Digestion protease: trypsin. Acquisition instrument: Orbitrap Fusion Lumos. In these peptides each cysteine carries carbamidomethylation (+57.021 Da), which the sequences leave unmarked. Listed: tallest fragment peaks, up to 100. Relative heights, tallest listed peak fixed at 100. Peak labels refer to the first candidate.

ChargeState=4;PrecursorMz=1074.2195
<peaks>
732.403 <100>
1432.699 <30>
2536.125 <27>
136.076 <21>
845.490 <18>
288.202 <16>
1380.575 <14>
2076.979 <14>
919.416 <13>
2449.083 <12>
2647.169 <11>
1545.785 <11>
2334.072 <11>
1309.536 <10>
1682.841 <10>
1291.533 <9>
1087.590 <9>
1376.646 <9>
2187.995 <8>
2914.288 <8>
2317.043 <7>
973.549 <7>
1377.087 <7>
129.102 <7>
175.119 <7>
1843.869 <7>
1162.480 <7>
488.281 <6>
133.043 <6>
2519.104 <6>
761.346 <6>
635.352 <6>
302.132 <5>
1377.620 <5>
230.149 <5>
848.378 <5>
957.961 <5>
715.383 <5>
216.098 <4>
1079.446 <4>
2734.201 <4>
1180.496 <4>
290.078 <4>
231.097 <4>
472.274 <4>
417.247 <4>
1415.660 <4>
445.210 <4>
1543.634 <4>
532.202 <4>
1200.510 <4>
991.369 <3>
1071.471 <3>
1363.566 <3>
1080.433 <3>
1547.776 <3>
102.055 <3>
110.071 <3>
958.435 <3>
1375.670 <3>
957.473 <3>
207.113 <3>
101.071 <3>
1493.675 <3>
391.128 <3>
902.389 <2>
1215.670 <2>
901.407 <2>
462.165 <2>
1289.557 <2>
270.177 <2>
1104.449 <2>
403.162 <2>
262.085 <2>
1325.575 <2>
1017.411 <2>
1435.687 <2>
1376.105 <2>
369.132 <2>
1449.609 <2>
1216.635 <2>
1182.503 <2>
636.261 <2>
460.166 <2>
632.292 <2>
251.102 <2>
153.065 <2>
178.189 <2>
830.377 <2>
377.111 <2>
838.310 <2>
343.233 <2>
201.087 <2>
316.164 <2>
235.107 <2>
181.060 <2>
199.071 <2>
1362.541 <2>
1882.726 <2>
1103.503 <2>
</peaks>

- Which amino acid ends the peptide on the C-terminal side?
  Arginine, i.e. R.

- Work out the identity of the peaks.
  175.119 y1
288.202 y2
417.247 y3
488.281 y4
635.352 y5
732.403 y6
845.490 y7
973.549 y8
1087.590 y9
1375.670 y11
1432.699 y12
1545.785 y13
1682.841 y14
2076.979 y17
2334.072 y19
2449.083 y20
2536.125 y21
1376.105 y23++
2914.288 y24
230.149 b2
343.233 b3
472.274 b4
761.346 b6
848.378 b7
919.416 b8
1079.446 b9
1180.496 b10
1309.536 b11
1380.575 b12
1543.634 b13
715.383 y6-NH3
1415.660 y12-NH3
2187.995 y18-NH3
2317.043 y19-NH3
2519.104 y21-NH3
2647.169 y22-NH3
2734.201 y23-NH3
830.377 b7-H2O
901.407 b8-H2O
902.389 b8-NH3
1162.480 b10-H2O
1291.533 b11-H2O
201.087 internal EA
207.113 internal AY-CO
216.098 internal SQ
231.097 internal TE
235.107 internal AY
251.102 internal YS
262.085 internal CT
290.078 internal EC
302.132 internal TEA
316.164 internal PFA
369.132 internal ACH
377.111 internal CES
391.128 internal CTE
403.162 internal LEC
445.210 internal PFAE
460.166 internal QSDE
462.165 internal ACTE
101.071 immonium Q
102.055 immonium E
110.071 immonium H
133.043 immonium C(cam)
136.076 immonium Y

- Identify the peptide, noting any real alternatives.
  TKLECESACTEAYSQSDEQYACHLGCQNQLPFAELR 0.98

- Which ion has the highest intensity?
  m/z 732.403 is labelled y6, which refers to the last 6 residues (PFAELR), charge 1+.

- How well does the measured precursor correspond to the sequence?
  The theoretical value, m/z 1074.2200, yields a relative error of -0.4 ppm.

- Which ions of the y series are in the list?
  y1, y2, y3, y4, y5, y6, y7, y8, y9, y11, y12, y13, y14, y17, y19, y20, y21, y23 and y24.